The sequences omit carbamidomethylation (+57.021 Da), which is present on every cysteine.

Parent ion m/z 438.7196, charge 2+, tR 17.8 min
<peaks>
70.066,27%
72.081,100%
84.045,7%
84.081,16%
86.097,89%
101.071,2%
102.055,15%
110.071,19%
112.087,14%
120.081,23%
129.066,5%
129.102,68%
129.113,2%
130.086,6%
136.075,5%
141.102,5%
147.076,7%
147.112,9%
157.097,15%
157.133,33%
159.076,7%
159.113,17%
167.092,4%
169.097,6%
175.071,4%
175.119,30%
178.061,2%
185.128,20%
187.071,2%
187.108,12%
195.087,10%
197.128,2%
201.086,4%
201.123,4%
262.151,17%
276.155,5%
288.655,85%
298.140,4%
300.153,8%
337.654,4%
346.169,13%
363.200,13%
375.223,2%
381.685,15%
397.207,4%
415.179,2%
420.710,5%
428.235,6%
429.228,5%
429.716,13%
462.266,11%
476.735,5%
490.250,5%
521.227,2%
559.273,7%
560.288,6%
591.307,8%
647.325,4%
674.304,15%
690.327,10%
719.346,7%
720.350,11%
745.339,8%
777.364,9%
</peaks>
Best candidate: VSAEDVEK (99%)
Modified residues: none
Elemental formula: C36H61N9O16
Monoisotopic mass: 875.4236 Da
Share of listed intensity explained: 34%
Bond coverage: 6 of 7
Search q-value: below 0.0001
Organism: Nasonia vitripennis
Fragment assignments: [(147.112, "y1"), (276.155, "y2"), (375.223, "y3"), (490.250, "y4"), (690.327, "y6"), (777.364, "y7"), (187.108, "b2"), (129.102, "y1-18"), (130.086, "y1-17"), (169.097, "b2-18"), (159.113, "a2"), (429.716, "parent-18^2"), (415.179, "int AEDV"), (72.081, "imm V"), (84.045, "imm E-18"), (84.081, "imm K-17"), (102.055, "imm E")]

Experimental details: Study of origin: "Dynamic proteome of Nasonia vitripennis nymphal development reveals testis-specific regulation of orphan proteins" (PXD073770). Material from Nasonia vitripennis was analysed. Proteolysis was carried out with trypsin. Instrument: Q Exactive HF.